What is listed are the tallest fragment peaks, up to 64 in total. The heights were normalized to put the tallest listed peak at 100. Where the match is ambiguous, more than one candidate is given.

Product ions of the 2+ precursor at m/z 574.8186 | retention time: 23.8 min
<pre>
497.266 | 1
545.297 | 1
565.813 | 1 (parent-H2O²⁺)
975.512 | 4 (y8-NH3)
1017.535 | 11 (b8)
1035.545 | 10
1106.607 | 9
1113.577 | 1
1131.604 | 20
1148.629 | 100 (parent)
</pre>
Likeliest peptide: RAREYNARL (60%)
Observed mass: 1147.623 Da

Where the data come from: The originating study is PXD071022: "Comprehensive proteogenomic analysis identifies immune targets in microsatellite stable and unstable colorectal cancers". Origin (species): Homo sapiens. Experimental condition: material: primary tumor tissue (colon); clinical group: colorectal adenocarcinoma; extract: HLA class I peptides (W6/32 immunoprecipitation). The spectra come from peptides that were not subjected to protease digestion. Instrument for these spectra: Orbitrap Ascend.